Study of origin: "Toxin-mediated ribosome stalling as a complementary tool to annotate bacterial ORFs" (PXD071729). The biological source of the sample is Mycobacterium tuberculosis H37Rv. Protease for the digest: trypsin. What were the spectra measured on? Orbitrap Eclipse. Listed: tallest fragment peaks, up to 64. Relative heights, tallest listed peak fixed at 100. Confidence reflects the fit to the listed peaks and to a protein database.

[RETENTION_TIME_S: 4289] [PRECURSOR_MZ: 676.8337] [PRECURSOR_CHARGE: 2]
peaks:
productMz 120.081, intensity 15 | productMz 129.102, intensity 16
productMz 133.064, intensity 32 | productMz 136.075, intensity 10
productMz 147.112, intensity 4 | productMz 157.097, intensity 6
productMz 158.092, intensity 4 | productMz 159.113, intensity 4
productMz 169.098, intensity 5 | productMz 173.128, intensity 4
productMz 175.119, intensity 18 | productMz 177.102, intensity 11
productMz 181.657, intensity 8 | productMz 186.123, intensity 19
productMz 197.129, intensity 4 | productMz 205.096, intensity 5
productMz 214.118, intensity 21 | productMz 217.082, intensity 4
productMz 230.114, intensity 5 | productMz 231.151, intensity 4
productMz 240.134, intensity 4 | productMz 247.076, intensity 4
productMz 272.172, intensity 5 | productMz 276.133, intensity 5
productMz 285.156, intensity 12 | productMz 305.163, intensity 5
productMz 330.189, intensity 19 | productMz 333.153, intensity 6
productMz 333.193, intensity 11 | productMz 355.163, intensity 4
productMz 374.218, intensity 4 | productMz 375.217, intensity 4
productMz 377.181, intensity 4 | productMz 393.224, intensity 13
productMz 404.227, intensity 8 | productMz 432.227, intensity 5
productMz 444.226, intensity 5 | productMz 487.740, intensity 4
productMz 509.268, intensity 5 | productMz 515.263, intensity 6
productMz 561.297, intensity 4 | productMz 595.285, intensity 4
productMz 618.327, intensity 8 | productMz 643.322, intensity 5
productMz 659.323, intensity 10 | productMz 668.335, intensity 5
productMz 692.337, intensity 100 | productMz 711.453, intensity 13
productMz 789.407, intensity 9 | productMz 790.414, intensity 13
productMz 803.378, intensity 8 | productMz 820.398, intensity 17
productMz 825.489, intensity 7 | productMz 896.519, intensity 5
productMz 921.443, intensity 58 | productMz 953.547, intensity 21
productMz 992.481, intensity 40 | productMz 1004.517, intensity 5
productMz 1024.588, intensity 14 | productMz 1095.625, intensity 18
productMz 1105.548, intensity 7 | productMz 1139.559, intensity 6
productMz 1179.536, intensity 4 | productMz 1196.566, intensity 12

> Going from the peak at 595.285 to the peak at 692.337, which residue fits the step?
Difference 97.052, in line with proline (P) (residue mass 97.053).

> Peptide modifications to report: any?
No, none.

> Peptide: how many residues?
The peptide has 13 residues.

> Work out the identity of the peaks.
y1 +R = 175.119; y3 +AF = 393.224; y5 +SD = 595.285; y6 +P = 692.337; y7 +Q = 820.398; y8 +T = 921.443; y9 +A = 992.481; y10 +F = 1139.559; y11 +G = 1196.566; b2 +GV = 157.097; b3 +G = 214.118; b5 +FA = 432.227; y1-NH3 = 158.092; y2-NH3 = 305.163; y3-H2O = 375.217; y7-NH3 = 803.378; y9-H2O(2+) = 487.740; y11-NH3 = 1179.536; b6-H2O = 515.263; b7-H2O = 643.322; a2 = 129.102; a3 = 186.123; a5 = 404.227; int GF-CO = 177.102; int GF = 205.096; int TQ = 230.114; int GFA = 276.133; int GFAT = 377.181; immonium F = 120.081

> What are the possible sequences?
1) GVGFATQPSDAFR | 99%

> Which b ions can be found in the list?
b2, b3 and b5.

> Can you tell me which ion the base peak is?
The ion y6 gives the peak at m/z 692.337; it corresponds to the last 6 residues (PSDAFR), charge 1+.